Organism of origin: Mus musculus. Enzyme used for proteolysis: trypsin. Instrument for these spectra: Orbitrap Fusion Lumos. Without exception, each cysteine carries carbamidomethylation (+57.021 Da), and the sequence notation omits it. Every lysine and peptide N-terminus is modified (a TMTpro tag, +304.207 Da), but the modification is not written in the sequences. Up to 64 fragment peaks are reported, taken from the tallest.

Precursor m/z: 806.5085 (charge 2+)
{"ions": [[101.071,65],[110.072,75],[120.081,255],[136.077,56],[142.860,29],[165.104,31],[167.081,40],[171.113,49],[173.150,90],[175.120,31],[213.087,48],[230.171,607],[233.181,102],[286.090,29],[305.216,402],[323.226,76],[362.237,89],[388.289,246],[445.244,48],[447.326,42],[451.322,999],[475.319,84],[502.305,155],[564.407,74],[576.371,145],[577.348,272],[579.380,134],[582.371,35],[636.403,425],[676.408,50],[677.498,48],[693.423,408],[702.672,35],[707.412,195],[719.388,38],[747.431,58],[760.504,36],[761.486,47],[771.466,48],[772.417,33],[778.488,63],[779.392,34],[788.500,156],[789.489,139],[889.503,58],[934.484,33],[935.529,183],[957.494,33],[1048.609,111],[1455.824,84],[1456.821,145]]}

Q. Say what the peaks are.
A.
451.322  y1
305.216  tag ion
707.412  b4
935.529  b6
576.371  b3
1048.609  b7
362.237  b1
475.319  b2
564.407  y2
677.498  y3
447.326  a2

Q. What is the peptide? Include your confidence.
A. {"GITMVELIK": 0.99}

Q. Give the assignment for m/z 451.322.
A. The m/z 451.322 peak is y1, meaning the last residue (K), charge 1+.

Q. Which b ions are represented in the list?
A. b1, b2, b3, b4, b6 and b7.